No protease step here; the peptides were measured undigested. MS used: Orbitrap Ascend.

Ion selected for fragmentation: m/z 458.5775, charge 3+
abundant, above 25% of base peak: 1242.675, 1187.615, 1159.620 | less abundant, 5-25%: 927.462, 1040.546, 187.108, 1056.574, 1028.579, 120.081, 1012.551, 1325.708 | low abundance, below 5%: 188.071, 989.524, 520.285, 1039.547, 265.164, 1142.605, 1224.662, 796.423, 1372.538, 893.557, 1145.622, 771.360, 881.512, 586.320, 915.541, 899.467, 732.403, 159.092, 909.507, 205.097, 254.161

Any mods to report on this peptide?
No modification to report.

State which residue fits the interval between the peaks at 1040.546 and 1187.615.
A residue mass of 147.068, that of phenylalanine (F), matches the observed gap of 147.069.

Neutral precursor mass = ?
1372.711 Da. Working: subtract the proton mass 1.00728 from the m/z, then multiply by 3.

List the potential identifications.
1. MPRWAERLFPA [99%]

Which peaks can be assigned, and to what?
y2 +PA (187.11), y6 (732.40), y8 +WA (989.52), y9 +R (1145.62), y10 +P (1242.68), b6 (771.36), b7 +R (927.46), b8 +L (1040.55), b9 +F (1187.62), y10-H2O (1224.66), a7 (899.47), a8 (1012.55), a9 (1159.62), internal PR (254.16), internal PRWAER (796.42), F immonium (120.08), W immonium (159.09)

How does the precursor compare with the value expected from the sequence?
Theory gives m/z 458.5764; the error is then +2.4 ppm.

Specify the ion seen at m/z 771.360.
m/z 771.360 is assigned as b6, that is, the first 6 residues (MPRWAE), charge 1+.

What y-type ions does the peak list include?
y2, y6, y8, y9 and y10.

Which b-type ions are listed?
b6, b7, b8 and b9.